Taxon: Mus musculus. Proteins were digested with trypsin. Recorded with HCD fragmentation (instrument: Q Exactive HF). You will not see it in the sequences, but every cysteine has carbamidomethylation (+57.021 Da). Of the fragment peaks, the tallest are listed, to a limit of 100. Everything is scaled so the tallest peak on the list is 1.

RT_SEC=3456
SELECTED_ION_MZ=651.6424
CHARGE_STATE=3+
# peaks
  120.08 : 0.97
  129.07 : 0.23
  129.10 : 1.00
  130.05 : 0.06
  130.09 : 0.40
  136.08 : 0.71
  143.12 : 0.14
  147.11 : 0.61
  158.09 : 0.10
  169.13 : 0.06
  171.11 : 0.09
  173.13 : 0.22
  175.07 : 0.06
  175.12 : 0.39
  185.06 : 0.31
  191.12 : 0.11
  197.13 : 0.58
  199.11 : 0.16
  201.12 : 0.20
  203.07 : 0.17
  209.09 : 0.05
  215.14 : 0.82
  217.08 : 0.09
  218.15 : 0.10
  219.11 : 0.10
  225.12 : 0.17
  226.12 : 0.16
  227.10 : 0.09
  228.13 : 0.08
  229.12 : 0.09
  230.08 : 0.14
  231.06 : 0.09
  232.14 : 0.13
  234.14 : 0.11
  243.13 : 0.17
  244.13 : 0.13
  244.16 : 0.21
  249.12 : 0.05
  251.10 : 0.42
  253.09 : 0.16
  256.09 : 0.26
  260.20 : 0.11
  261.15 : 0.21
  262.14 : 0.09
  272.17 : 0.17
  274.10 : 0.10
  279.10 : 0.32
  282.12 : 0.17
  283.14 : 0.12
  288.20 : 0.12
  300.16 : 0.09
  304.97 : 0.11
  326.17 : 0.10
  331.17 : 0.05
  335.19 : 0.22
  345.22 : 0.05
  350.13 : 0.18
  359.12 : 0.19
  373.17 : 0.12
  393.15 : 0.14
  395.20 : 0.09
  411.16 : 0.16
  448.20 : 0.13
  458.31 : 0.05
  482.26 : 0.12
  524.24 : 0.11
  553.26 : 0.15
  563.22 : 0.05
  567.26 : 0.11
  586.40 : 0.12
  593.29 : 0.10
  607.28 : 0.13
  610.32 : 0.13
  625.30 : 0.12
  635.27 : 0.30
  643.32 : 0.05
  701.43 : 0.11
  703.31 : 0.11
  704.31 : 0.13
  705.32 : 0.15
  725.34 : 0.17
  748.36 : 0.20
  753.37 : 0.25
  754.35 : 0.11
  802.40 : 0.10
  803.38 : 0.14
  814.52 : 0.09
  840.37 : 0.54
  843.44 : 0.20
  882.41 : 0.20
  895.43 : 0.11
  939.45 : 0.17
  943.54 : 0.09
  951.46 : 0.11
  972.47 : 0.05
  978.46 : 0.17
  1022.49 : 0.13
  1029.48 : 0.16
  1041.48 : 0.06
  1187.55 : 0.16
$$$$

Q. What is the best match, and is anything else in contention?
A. EIESGHIFTVN(+0.98)DQFTSK
Confidence: high

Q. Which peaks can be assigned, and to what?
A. 120.08 [immonium F]; 129.10 [y1-H2O]; 130.09 [y1-NH3]; 147.11 [y1]; 215.14 [a2]; 225.12 [b2-H2O]; 234.14 [y2]; 243.13 [b2]; 256.09 [int(ESG-H2O)]; 274.10 [int(ESG)]; 282.12 [int(SGH)]; 335.19 [y3]; 359.12 [int(N(+0.98)DQ)]; 395.20 [int(SGHI)]; 411.16 [int(ESGH)]; 482.26 [y4]; 593.29 [y5-NH3]; 610.32 [y5]; 635.27 [b6-H2O]; 725.34 [y6]; 748.36 [b7-H2O]; 840.37 [y7]; 895.43 [b8-H2O]; 939.45 [y8]; 1187.55 [y10]

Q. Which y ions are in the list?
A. y1, y2, y3, y4, y5, y6, y7, y8 and y10.

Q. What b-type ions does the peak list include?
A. b2.

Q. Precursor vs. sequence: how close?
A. Since the calculated m/z is 651.6461, the error works out to -5.6 ppm.

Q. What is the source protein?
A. Cullin-3 (Cul3, Q9JLV5), residues 652 to 668 (not unique: other genes encoding it, 1).